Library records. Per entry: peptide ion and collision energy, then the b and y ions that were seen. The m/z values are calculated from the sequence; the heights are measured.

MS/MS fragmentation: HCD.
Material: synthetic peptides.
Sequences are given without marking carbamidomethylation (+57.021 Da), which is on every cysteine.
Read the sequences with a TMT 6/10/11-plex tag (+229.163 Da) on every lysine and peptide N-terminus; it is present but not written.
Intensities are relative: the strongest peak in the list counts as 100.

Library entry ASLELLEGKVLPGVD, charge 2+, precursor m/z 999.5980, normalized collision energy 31
```
[301.207,3.0] (b1);
[387.187,18.0] (y4);
[388.239,4.0] (b2);
[500.271,4.0] (y5);
[501.323,3.0] (b3);
[630.366,7.0] (b4);
[700.432,15.0] (b9^2);
[743.450,4.0] (b5);
[749.966,35.0] (b10^2);
[806.508,100.0] (b11^2);
[855.034,4.0] (b12^2);
[856.534,4.0] (b6);
[883.545,10.0] (b13^2);
[933.079,23.0] (b14^2);
[985.577,6.0] (b7);
[1013.619,4.0] (y8);
[1142.662,3.0] (y9);
[1497.873,2.0] (y12);
[1612.009,8.0] (b11)
```

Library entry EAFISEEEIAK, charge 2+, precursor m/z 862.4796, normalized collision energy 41
```
[359.213,74.0] (b1);
[376.276,51.0] (y1);
[430.250,83.0] (b2);
[447.313,51.0] (y2);
[560.397,25.0] (y3);
[577.318,100.0] (b3);
[689.440,15.0] (y4);
[690.402,37.0] (b4);
[777.434,19.0] (b5);
[818.482,13.0] (y5);
[906.477,18.0] (b6);
[947.525,6.0] (y6);
[1034.557,25.0] (y7);
[1035.520,26.0] (b7);
[1147.641,9.0] (y8);
[1164.562,33.0] (b8);
[1277.646,7.0] (b9);
[1294.709,5.0] (y9);
[1348.683,3.0] (b10);
[1365.746,5.0] (y10)
```

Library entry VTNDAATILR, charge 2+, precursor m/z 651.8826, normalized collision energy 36
```
[175.119,67.0] (y1);
[288.203,8.0] (y2);
[329.239,34.0] (b1);
[401.287,5.0] (y3);
[430.286,10.0] (b2);
[502.335,5.0] (y4);
[544.329,8.0] (b3);
[573.372,5.0] (y5);
[644.409,100.0] (y6);
[659.356,84.0] (b4);
[730.393,34.0] (b5);
[759.436,8.0] (y7);
[801.430,42.0] (b6);
[873.479,12.0] (y8);
[902.478,52.0] (b7);
[974.527,51.0] (y9);
[1015.562,14.0] (b8);
[1128.646,18.0] (b9)
```

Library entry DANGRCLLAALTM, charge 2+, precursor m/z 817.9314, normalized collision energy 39
```
[150.058,17.0] (y1);
[251.106,27.0] (y2);
[345.197,42.0] (b1);
[452.219,12.0] (b6^2);
[508.761,12.0] (b7^2);
[530.277,7.0] (b3);
[565.303,42.0] (b8^2);
[600.821,100.0] (b9^2);
[636.340,90.0] (b10^2);
[692.882,28.0] (b11^2);
[743.400,11.0] (b5);
[1129.599,9.0] (b8);
[1200.636,8.0] (b9);
[1271.673,11.0] (b10);
[1290.666,20.0] (y12)
```